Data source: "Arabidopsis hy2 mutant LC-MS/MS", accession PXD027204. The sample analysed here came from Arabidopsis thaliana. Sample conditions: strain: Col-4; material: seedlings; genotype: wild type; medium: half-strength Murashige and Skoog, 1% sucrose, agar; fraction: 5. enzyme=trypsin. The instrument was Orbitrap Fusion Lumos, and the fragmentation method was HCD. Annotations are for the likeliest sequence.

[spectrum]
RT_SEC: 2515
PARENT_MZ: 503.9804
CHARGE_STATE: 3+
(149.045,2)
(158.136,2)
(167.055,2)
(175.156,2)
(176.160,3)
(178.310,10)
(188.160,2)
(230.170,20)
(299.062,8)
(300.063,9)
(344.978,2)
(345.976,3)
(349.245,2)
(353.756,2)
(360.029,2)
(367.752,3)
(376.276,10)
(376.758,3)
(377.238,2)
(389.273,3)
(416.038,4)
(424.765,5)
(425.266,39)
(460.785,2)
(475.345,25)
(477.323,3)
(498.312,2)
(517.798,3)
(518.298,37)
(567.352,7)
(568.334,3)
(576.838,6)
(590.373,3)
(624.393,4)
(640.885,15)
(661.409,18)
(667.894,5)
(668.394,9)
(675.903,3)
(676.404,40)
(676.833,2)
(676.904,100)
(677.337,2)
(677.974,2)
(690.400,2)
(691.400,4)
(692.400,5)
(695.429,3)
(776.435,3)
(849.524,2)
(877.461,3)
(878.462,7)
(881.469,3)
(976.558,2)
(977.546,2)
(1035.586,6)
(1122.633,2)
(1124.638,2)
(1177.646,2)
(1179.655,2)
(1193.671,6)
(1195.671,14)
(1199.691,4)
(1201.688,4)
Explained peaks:
- 376.276: y1 +K(tmt)
- 475.345: y2 +V
- 590.373: y3 +D
- 661.409: y4 +A
- 776.435: y5 +D
- 567.352: y6++ +K(tmt)
- 377.238: b1 +(tmt)-F
- 367.752: b2++ +K(tmt)
- 849.524: b3 +D
- 425.266: b3++
- 460.785: b4++ +A
- 1035.586: b5 +D
- 518.298: b5++
- 349.245: a1
- 230.170: cleaved tag
Top candidate: (tmt)-FK(tmt)DADVK(tmt) - confident
Share of listed intensity explained: 35%; Cleavages seen: 6 of 6; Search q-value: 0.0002; Order not shown by the fragments: none